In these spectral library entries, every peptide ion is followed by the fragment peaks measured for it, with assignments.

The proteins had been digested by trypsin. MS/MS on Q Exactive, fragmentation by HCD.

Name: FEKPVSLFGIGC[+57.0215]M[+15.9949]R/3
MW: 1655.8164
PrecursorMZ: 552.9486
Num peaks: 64
120.08 999 immonium F
127.05 27
129.10 313
130.09 48
136.08 74
143.12 198 int. GI-CO
147.11 65
155.12 29
157.13 47
169.13 92 int. PV-CO
171.11 62 int. GI
173.13 70 int. SL-CO
175.12 68 y1
177.10 24 int. FG-CO
183.11 24 int. SL-H2O
185.13 27
197.13 60 int. PV
201.12 101 int. SL
205.10 38 int. FG
226.15 58 int. KP
228.13 25 int. GIG
233.16 75
240.13 52 int. EK-H2O
247.11 32
249.12 81 a2
258.14 88 int. EK
266.15 32 int. PVS-H2O
270.11 31 y4²⁺
276.16 43
277.12 70 b2
284.16 68 int. PVS
322.15 32 y2
326.65 61 y5²⁺
369.25 23
379.24 40
387.20 24 b3-H2O
387.23 36
397.24 59 int. PVSL
405.21 29 b3
412.26 30 int. KPVS
418.19 56 y3-CH4SO
455.27 28
458.18 38
475.21 520 y4-CH4SO
477.21 33
482.19 58 y3
525.34 70
539.21 592 y4
541.20 79
588.29 94 y5-CH4SO
601.34 31 b5
645.31 461 y6-CH4SO
652.29 89 y5
670.35 57 b6-H2O
688.37 100 b6
709.31 329 y6
729.43 43
783.44 36 b7-H2O
792.38 141 y7-CH4SO
801.45 136 b7
856.38 87 y7
858.47 24
909.54 53
1005.54 79 b9
Confidence: 99%

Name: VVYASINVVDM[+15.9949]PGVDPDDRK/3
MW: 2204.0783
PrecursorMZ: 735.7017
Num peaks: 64
171.15 999 a2
173.13 124 int. SI-CO
175.12 49
186.12 120 int. NV-CO
187.14 89
199.14 598 b2
201.12 68 int. SI
207.11 181 int. YA-CO
214.12 107 int. NV
228.13 88 int. IN
235.11 171 int. YA
235.14 54 int. VY-CO
254.15 52 int. PGV
263.07 52 int. DM[+15.9949]
263.14 57 int. VY
290.15 67
303.21 229 y2
304.13 163 int. YAS-H2O
313.19 50 int. NVV
315.17 180 int. SIN
315.66 52 y5²⁺
317.19 66
322.14 132 int. YAS
327.20 50 int. INV
334.18 49 int. VYA
362.14 52 int. VDM[+15.9949]
362.21 150 b3
369.18 108 int. PGVD
386.20 43 int. ASIN
414.23 91 int. SINV
417.21 53
418.24 260 y3
428.21 50 int. NVVD
433.24 62 b4
485.27 58
499.75 101 y9²⁺
502.23 107
573.27 58 y10²⁺
612.31 45 y5-H2O
630.32 927 y5
648.34 52
680.31 62 y12²⁺
745.35 169 y6
786.87 73 y14²⁺
787.37 97 y14²⁺ M+1
844.41 65 y7
870.39 51
886.93 69 y16²⁺
901.44 67 y8
922.45 49 y17²⁺
922.95 95 y17²⁺ M+1
971.98 54 y18-CH4SO²⁺
972.48 83 y18-CH4SO²⁺ M+1
998.49 486 y9
1003.98 104 y18²⁺
1004.48 162 y18²⁺ M+1
1081.53 110 y10-CH4SO
1145.53 139 y10
1196.55 114 y11-CH4SO
1260.55 160 y11
1295.62 94 y12-CH4SO
1359.62 119 y12
1572.73 46 y14
1573.73 51 y14 M+1
Confidence: 99%

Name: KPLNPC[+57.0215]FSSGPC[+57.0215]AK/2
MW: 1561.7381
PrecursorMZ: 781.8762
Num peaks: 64
115.09 59
129.10 474 y1-H2O
130.09 103 y1-NH3
147.11 169 y1
165.14 54
175.12 52
183.15 367 int. PL-CO
185.16 97
199.14 64
200.14 57 y2-H2O
204.13 94
209.13 69 b2-NH3
211.14 165 int. PL
213.16 156
218.15 143 y2
226.15 211 b2
228.17 78
230.10 62 int. PC[+57.0215]-CO
258.09 142 int. PC[+57.0215]
304.20 96
312.23 78
317.19 66
319.16 73
321.23 408 b3-H2O
325.19 288 int. PLN
327.24 81
339.24 183 b3
378.18 49 y3
383.27 52
391.23 165
408.26 64
426.31 61
436.26 413 b4-NH3
453.28 173 b4
475.23 242 y4
506.31 249
532.25 206 y5
555.74 108 y10²⁺
612.76 52 y11²⁺
619.29 180 y6
674.87 63
706.32 197 y7
717.82 101 y13²⁺
772.87 194 precursor-H2O²⁺
773.37 280 precursor-NH3²⁺
851.51 71
853.39 153 y8
857.43 72 b7
944.47 58 b8
964.36 50
971.47 86
1013.41 88 y9
1035.47 88
1036.47 109
1071.53 51
1088.52 143 b10
1110.47 999 y10
1135.54 81
1169.61 56
1224.51 379 y11
1234.61 53
1337.60 188 y12
1417.64 57
1434.65 236 y13
Confidence: 99%